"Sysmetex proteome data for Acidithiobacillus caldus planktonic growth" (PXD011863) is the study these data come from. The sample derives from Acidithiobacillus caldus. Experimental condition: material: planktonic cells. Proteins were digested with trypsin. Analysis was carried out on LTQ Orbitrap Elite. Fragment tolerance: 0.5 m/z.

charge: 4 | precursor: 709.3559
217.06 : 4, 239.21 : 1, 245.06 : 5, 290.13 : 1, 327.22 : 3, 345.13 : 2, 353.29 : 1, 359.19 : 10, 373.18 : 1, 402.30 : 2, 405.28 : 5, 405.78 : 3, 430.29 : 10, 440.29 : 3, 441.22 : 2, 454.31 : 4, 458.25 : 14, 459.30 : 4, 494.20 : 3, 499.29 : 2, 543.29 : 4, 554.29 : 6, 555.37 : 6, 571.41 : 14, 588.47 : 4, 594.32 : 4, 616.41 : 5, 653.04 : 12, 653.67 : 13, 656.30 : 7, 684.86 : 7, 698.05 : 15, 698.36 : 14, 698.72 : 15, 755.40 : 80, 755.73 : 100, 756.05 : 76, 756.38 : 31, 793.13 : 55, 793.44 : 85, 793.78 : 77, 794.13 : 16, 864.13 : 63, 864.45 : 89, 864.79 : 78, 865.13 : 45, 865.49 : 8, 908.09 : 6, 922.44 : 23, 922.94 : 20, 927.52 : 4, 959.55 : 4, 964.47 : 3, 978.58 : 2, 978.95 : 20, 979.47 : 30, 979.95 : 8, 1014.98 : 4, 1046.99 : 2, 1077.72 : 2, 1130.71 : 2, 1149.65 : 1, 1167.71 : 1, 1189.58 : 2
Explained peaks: y7++ at 454.31, y18+++ at 698.05, y20+++ +GD at 755.73, y21+++ +L at 793.44, y23+++ +NV at 864.45, b2 +IM at 245.06, b3 +N at 359.19, b4 +V at 458.25, b5 +L at 571.41, b18++ at 964.47, b4-H2O at 440.29, b5-NH3 at 554.29, b9-NH3 at 922.44, a2 at 217.06, a4 at 430.29, b4 isotope at 459.30
Likeliest peptide: IMNVLGDPVDGKGEVQC[+57.0215]DQRTPIHR
Probability: 0.90
Other possibilities: none found
Chemical formula: C118H196N38O39S2; Share of listed intensity explained: 34%; Cleavages seen: 6 of 24; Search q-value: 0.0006; Order not shown by the fragments: I1-M2, G6-D7, P8-D18, Q19-R25